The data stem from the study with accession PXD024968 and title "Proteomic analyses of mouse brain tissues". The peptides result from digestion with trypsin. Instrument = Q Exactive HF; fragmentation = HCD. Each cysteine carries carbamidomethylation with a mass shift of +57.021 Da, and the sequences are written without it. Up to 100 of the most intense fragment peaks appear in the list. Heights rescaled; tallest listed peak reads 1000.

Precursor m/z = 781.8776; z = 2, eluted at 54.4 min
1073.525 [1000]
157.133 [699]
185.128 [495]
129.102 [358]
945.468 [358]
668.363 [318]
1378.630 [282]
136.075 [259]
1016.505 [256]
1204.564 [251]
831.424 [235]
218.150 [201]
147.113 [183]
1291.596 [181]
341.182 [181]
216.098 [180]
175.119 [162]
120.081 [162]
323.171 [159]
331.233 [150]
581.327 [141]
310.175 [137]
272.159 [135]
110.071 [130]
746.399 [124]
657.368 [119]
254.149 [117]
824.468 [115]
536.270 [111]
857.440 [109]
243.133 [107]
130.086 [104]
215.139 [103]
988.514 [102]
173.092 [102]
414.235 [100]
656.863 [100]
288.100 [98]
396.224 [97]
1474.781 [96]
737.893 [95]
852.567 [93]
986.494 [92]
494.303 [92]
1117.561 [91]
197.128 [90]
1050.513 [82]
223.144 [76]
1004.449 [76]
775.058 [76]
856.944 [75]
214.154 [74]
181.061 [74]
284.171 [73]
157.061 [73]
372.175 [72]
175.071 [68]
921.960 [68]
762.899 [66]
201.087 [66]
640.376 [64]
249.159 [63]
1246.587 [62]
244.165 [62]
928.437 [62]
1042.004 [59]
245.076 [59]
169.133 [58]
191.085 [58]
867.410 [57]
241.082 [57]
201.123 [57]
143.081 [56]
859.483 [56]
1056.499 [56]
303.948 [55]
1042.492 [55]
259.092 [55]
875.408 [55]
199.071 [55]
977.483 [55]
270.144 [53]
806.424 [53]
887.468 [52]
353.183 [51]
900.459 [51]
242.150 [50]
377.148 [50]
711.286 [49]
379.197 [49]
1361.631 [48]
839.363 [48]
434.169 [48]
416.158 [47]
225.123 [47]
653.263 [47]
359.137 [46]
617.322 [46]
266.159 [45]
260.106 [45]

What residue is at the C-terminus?
K (lysine).

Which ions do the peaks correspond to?
y1 at 147.113, y2 at 218.150, y3 at 331.233, y5 at 581.327, y6 at 668.363, y7 at 831.424, y8 at 945.468, y9 at 1016.505, y10 at 1073.525, y11 at 1204.564, y12 at 1291.596, y13 at 1378.630, b2 at 185.128, b3 at 272.159, y1-H2O at 129.102, y1-NH3 at 130.086, y2-NH3 at 201.123, y8-NH3 at 928.437, y10-NH3 at 1056.499, b3-H2O at 254.149, b4-H2O at 341.182, a2 at 157.133, a3 at 244.165, int SS-H2O at 157.061, int SS at 175.071, int MGA at 260.106, immonium Y at 136.075

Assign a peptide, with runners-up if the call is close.
  ALSSMGANYSSYLAK - 0.99

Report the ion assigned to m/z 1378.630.
What appears at m/z 1378.630 is y13, namely the last 13 residues (SSMGANYSSYLAK), charge 1+.

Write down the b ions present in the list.
b2 and b3.